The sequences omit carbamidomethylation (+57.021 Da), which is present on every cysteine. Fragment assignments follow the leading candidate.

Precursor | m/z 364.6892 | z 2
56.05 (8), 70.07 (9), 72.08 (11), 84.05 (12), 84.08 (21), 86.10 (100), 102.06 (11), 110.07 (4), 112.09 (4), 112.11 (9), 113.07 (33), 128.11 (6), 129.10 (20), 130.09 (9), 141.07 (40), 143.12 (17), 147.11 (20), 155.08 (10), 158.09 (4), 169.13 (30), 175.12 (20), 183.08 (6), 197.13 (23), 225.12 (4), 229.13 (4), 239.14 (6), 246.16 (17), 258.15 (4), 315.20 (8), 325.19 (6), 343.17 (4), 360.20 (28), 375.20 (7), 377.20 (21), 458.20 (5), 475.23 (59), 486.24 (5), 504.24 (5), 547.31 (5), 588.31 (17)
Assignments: 175.12 -> y1+ +R; 246.16 -> y2+ +A; 360.20 -> y3+ +N; 475.23 -> y4+ +D; 588.31 -> y5+ +L; 84.05 -> b1+ +(+26)-G; 141.07 -> b2+ +G; 158.09 -> y1-NH3+; 229.13 -> y2-NH3+; 343.17 -> y3-NH3+; 458.20 -> y4-NH3+; 56.05 -> a1+; 113.07 -> a2+; 86.10 -> imm. L/I; 112.09 -> imm. R-NH3
Hits:
1. (+26)-GGLDNAR: fairly high
Mods: an acetaldehyde adduct on the N-terminus
Precursor mass error: +3.5 ppm
Matched intensity: 56%
Bond coverage: 6 of 6
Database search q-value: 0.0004
Observed mass: 727.364 Da
Stretches of unproven order: none

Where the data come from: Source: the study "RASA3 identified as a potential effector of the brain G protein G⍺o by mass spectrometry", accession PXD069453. The sample was prepared from Mus musculus. Sample details: material: whole brain lysate immunoprecipitate; treatment: anti-Gαo IP, GTPγS; dose: 100 µM nucleotide; extract: gel plug in-gel tryptic digest. The peptides come from proteins digested with trypsin. These are HCD spectra acquired on Q Exactive Plus.